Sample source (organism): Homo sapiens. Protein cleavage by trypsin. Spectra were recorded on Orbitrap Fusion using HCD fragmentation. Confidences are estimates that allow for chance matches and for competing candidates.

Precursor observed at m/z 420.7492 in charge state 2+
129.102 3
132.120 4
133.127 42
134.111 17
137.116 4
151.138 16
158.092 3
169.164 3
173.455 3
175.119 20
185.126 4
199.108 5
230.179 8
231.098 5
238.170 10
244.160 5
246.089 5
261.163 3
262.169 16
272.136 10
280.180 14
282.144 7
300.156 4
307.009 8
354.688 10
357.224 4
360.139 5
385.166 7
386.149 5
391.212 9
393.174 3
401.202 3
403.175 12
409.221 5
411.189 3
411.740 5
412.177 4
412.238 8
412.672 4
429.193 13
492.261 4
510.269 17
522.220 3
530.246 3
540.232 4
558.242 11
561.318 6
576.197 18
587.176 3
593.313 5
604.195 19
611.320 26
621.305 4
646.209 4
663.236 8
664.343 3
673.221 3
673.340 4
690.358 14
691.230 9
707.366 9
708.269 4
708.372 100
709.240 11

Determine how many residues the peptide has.
It has 7 residues.

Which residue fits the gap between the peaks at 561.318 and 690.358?
Gap of 129.040 observed, consistent with residue mass 129.043 for glutamate (E).

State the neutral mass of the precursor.
839.484 Da, i.e. (m/z − 1.00728) × 2.

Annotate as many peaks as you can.
m/z 133.127: y1-H2O
m/z 134.111: y1-NH3
m/z 151.138: y1
m/z 199.108: internal-PT
m/z 230.179: b2
m/z 231.098: internal-TE
m/z 262.169: y2-H2O
m/z 280.180: y2
m/z 282.144: internal-PTT-H2O
m/z 300.156: internal-PTT
m/z 354.688: y6(2+)
m/z 360.139: internal-TEE
m/z 391.212: y3-H2O
m/z 409.221: y3
m/z 411.740: prec-H2O(2+)
m/z 412.238: prec-NH3(2+)
m/z 492.261: y4-H2O
m/z 510.269: y4
m/z 558.242: internal-PTTEE
m/z 561.318: b5
m/z 593.313: y5-H2O
m/z 611.320: y5
m/z 673.340: b6-NH3
m/z 690.358: b6
m/z 708.372: y6

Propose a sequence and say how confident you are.
K(+4.03)PTTEEK(+4.03) [almost certain]